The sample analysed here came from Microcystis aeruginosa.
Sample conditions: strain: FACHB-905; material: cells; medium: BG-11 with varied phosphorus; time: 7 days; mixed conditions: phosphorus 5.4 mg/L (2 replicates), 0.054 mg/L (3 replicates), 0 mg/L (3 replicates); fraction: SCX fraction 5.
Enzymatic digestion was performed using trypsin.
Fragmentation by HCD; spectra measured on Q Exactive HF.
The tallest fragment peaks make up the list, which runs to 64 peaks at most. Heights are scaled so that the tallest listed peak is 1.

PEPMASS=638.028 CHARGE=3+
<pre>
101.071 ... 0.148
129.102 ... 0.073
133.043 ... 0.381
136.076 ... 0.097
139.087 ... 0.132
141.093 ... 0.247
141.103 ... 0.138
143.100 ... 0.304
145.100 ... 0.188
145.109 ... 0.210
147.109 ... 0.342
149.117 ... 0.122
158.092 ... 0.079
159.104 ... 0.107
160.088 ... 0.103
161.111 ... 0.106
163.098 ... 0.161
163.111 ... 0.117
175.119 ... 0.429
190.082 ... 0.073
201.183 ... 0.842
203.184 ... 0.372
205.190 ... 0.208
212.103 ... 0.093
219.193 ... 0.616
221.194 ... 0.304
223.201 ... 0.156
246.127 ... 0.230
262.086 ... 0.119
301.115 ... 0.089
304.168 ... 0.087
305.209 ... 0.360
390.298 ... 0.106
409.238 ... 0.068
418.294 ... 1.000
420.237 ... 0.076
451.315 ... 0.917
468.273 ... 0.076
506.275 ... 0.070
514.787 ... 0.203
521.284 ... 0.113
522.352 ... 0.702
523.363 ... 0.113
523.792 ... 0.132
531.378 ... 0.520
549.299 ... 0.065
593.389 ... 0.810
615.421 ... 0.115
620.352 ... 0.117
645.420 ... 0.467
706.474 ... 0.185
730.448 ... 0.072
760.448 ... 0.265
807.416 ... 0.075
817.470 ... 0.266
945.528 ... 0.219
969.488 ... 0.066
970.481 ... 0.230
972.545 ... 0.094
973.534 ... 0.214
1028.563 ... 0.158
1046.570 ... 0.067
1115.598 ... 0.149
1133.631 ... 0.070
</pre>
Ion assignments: y1 451.315; y2 522.352; y3 593.389; y4 706.474; b1 418.294; b2 531.378; b3 645.420; b4 760.448; b5 817.470; b6 945.528; b7 1046.570; b7-H2O 1028.563; a1 390.298; int(N(deam)GQ) 301.115; Imm-Q 101.071; Imm-C(cam) 133.043; whole tag 305.209
Leading candidate: (itraq8)-LLNN(deam)GQTC(cam)IAAK(itraq8)
Confidence: 0.99
Molecular formula: C68[13C]14H142N22[15N]2O25S | Theoretical neutral mass: 1911.0709 Da | Matched intensity: 45% | Backbone bonds with an ion: 11 of 11 | Precursor neutral mass: 1911.062 Da | Residues the ladder does not order: none